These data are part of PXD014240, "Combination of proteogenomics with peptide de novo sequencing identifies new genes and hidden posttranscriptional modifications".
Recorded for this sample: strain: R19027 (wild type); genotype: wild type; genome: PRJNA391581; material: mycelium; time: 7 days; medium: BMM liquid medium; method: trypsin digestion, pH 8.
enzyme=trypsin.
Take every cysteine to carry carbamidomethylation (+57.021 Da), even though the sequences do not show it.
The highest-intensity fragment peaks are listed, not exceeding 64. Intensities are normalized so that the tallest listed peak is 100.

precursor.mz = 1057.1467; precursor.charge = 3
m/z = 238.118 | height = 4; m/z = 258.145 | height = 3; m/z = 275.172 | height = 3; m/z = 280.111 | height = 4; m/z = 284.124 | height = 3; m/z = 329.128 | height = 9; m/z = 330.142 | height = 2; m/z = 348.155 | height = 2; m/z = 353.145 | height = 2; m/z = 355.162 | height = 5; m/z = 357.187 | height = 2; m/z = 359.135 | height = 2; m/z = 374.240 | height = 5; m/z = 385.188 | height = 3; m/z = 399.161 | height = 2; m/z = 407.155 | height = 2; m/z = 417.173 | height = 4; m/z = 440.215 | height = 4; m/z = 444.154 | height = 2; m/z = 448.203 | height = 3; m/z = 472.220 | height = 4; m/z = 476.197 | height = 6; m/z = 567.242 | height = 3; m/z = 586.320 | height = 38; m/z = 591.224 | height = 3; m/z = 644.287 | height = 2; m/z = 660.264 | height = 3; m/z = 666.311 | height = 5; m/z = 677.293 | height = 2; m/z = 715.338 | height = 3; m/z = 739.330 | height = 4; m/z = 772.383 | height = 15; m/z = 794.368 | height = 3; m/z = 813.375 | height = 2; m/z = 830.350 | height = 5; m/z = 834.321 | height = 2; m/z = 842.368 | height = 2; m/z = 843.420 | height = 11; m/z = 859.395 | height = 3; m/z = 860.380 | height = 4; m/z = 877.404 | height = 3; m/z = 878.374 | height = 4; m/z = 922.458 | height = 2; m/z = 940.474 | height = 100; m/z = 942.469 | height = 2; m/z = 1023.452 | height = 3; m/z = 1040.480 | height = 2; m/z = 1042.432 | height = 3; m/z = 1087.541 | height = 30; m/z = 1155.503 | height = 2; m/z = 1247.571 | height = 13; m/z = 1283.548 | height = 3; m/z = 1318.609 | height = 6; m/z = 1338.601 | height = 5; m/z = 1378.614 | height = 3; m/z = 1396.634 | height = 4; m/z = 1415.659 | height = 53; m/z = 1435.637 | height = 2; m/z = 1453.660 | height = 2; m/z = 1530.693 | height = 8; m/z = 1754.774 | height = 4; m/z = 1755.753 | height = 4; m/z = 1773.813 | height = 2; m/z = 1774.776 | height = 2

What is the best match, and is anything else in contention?
1. GASNSPYSLYDQLGWDPACFPAGEPDVQK - near certain, 99%

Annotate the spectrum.
940.47 → y_9
1415.66 → y_13
586.32 → y_5
1087.54 → y_10
772.38 → y_7
1247.57 → y_11
843.42 → y_8
329.13 → PAC internal
1530.69 → y_14
1318.61 → y_12
476.20 → PACF internal
355.16 → PAGE internal
374.24 → y_3
1396.63 → b_13
417.17 → b_5
739.33 → PYSLYD internal
440.22 → PDVQ internal
1754.77 → b_16
472.22 → LGWD internal
860.38 → b_9-NH3
1378.61 → b_13-H2O
1023.45 → b_10-NH3
877.40 → b_9
859.40 → b_9-H2O
275.17 → y_2
567.24 → PAGEPD internal
1283.55 → b_12
258.15 → y_2-NH3
284.12 → DPA internal
660.26 → b_7-NH3
330.14 → b_4
677.29 → b_7
359.14 → GWD internal
444.15 → DPAC internal
1155.50 → b_11
922.46 → y_9-H2O
644.29 → PACFPA internal
407.16 → YDQ internal
1435.64 → b_14-H2O
1040.48 → b_10
348.16 → SPY internal
399.16 → b_5-H2O
1453.66 → b_14

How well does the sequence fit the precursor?
Error in ppm: +1.5 (calculated m/z 1057.1451).

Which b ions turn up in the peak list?
b4, b5, b7, b9, b10, b11, b12, b13, b14 and b16.

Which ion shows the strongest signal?
The identity of the m/z 940.474 peak is y_9: the last 9 residues (PAGEPDVQK), charge 1+.

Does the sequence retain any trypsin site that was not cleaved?
Zero.